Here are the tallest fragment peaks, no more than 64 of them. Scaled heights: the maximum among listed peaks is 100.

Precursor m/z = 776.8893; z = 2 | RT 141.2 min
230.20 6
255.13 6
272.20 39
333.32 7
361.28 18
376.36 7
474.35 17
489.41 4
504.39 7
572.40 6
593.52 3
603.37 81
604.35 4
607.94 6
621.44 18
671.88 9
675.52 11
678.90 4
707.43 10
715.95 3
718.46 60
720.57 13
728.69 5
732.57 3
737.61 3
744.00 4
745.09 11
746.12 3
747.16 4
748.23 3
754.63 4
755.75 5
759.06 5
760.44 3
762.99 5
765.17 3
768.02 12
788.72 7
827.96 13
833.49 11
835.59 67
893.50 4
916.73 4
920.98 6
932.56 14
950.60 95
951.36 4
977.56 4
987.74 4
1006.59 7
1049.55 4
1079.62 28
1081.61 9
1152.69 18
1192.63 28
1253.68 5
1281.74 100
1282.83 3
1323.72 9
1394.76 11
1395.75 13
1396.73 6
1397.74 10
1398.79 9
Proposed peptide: (tmt)-MLFVDDMAEPR
Confidence: 99%
Modified residues: a TMT 6/10/11-plex tag on the N-terminus; Molecular formula: C65[13C]4H110N15[15N]O20S2; Theoretical neutral mass: 1551.7628 Da; From protein: Cell cycle and apoptosis regulator protein 2 (CCAR2, Q8N163); Peptide ends: one end was not made by the enzyme; Residues whose order the peaks leave open: P10-R11
Fragment assignments: 272.20 -> y2; 603.37 -> y5; 718.46 -> y6; 833.49 -> y7; 932.56 -> y8; 1079.62 -> y9; 1192.63 -> y10; 361.28 -> b1; 474.35 -> b2; 621.44 -> b3; 720.57 -> b4; 835.59 -> b5; 950.60 -> b6; 1081.61 -> b7; 1152.69 -> b8; 1281.74 -> b9; 333.32 -> a1; 593.52 -> a3; 1253.68 -> a9; 768.02 -> precursor-H2O^2; 604.35 -> y5 isotope; 1282.83 -> b9 isotope

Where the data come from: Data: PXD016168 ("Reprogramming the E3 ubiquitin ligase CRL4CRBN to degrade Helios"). Source species: Homo sapiens. Conditions of this sample: run type: fraction series; strain: Jurkat; material: cells; health: T-cell acute lymphoblastic leukemia cell line; time: 4 hours; tmt channels: vehicle (DMSO) x3, ALV1 1 µM, ALV2 1 µM; fraction: 18. The sample was digested using trypsin. How were the spectra acquired? On Orbitrap Fusion Lumos, using CID. Fragment masses are of low resolution, good to about 0.5 m/z.